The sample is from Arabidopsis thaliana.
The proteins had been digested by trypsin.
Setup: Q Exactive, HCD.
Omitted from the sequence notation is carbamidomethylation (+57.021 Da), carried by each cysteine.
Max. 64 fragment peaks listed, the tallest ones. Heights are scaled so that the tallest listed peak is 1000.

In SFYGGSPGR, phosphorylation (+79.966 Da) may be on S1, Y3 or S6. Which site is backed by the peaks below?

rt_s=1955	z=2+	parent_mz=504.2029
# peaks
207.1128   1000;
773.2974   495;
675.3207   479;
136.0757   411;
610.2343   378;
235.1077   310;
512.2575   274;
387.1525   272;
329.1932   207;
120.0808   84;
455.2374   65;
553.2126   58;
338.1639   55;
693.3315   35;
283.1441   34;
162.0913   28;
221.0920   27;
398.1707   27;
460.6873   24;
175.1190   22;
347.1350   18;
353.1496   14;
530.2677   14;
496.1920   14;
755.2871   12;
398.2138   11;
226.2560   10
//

The site turns out to be S6: SFYGGS[Phospho]PGR. S6 accounts for b3 at 398.1707, y5 at 553.2126 and y6 at 610.2343, which Y3 cannot do. ion(s): b2 at 235.1077, y6 at 610.2343 and y7 at 773.2974 | fits: S6 | does not fit: S1.

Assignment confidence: 99%
Peak identities:
mz,ion
120.0808,F immonium
136.0757,Y immonium
175.1190,y1
207.1128,a2
221.0920,int. YG
235.1077,b2
329.1932,y3
338.1639,y7-H3PO4++
387.1525,y7++
398.1707,b3
398.2138,y4-H3PO4
455.2374,y5-H3PO4
460.6873,y8++
496.1920,y4
512.2575,y6-H3PO4
553.2126,y5
610.2343,y6
675.3207,y7-H3PO4
755.2871,y7-H2O
773.2974,y7